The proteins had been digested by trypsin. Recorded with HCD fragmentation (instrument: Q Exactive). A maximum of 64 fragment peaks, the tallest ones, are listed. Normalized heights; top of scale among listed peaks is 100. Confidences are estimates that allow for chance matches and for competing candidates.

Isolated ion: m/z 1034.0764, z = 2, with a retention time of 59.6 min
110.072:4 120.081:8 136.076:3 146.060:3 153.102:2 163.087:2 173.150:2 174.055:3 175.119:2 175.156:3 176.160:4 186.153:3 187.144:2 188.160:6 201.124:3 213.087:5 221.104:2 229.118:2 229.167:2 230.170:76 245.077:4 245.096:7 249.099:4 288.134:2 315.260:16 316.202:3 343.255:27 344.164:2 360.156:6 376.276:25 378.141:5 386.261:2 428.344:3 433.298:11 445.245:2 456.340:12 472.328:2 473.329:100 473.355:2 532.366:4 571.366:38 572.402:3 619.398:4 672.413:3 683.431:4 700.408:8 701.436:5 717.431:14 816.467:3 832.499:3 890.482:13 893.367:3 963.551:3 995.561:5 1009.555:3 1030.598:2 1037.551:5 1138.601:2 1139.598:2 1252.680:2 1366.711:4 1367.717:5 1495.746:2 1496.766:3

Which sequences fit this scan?
(tmt)-LLDEW(kyn)FTLDEVPK(tmt) (probable, 90%)

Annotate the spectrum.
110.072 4 unassigned
120.081 8 immonium F
136.076 3 unassigned
146.060 3 unassigned
153.102 2 unassigned
163.087 2 unassigned
173.150 2 unassigned
174.055 3 unassigned
175.119 2 unassigned
175.156 3 unassigned
176.160 4 unassigned
186.153 3 unassigned
187.144 2 unassigned
188.160 6 unassigned
201.124 3 internal-LD-CO
213.087 5 unassigned
221.104 2 unassigned
229.118 2 internal-LD
229.167 2 unassigned
230.170 76 cleaved tag
245.077 4 internal-DE
245.096 7 unassigned
249.099 4 unassigned
288.134 2 unassigned
315.260 16 a1
316.202 3 unassigned
343.255 27 b1
344.164 2 unassigned
360.156 6 unassigned
376.276 25 y1
378.141 5 unassigned
386.261 2 unassigned
428.344 3 a2
433.298 11 unassigned
445.245 2 unassigned
456.340 12 b2
472.328 2 unassigned
473.329 100 y2
473.355 2 unassigned
532.366 4 unassigned
571.366 38 b3
572.402 3 y3
619.398 4 unassigned
672.413 3 a4
683.431 4 y4-H2O
700.408 8 b4
701.436 5 y4
717.431 14 unassigned
816.467 3 y5
832.499 3 unassigned
890.482 13 b5
893.367 3 unassigned
963.551 3 unassigned
995.561 5 unassigned
1009.555 3 a6
1030.598 2 y7
1037.551 5 b6
1138.601 2 b7
1139.598 2 b7 13C
1252.680 2 unassigned
1366.711 4 b9
1367.717 5 b9 13C
1495.746 2 b10
1496.766 3 unassigned

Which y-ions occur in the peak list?
y1, y2, y3, y4, y5 and y7.

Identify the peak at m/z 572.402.
It is y3 at m/z 572.402: the last 3 residues (VPK), charge 1+.

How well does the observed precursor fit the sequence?
The error is +2.0 ppm relative to the theoretical m/z of 1034.0744.

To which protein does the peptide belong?
Extended synaptotagmin-2 (Esyt2, Q3TZZ7), residues 408 to 420.